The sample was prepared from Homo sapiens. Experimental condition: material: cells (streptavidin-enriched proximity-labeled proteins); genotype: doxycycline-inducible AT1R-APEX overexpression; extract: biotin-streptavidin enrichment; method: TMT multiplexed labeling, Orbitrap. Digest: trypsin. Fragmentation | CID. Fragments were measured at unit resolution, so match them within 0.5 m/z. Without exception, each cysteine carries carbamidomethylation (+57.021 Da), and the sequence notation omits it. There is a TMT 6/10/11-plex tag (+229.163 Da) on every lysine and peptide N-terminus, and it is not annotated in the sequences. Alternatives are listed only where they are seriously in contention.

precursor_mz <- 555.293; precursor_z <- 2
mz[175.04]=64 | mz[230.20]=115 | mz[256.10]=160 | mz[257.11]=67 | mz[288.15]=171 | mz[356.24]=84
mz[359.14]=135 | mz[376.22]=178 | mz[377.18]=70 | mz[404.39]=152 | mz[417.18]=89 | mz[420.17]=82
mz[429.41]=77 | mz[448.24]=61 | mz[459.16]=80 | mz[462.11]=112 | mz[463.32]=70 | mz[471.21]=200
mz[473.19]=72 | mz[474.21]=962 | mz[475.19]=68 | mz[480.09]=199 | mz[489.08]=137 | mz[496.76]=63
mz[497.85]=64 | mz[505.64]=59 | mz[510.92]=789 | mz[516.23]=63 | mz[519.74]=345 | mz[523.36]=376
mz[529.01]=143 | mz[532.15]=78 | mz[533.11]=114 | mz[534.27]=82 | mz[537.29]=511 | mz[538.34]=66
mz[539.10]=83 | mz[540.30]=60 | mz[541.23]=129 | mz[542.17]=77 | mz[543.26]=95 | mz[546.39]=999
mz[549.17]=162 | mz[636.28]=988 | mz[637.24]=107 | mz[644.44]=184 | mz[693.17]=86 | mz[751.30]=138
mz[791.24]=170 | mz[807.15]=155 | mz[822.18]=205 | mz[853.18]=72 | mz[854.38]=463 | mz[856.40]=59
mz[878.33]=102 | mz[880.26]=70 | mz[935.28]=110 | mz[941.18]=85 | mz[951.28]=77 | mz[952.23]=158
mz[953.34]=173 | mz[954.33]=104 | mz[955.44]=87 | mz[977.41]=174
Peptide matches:
1. EDLGFSGR 99%
Chemical formula: C45[13C]4H77N12[15N]O16 | Theoretical neutral mass: 1108.5716 Da | Matched intensity: 40% | Protein: Prosaposin receptor GPR37 (GPR37, O15354) | Species: Homo sapiens | Observed mass: 1108.571 Da | Stretches of unproven order: none
Peak annotations: 546.39 parent-H2O++; 636.28 y6; 474.21 b2; 523.36 y5; 644.44 b4; 376.22 y7++; 791.24 b5; 751.30 y7; 359.14 b1; 935.28 b7; 637.24 y6 M+1; 878.33 b6; 475.19 b2 M+1; 175.04 y1; 448.24 y4-H2O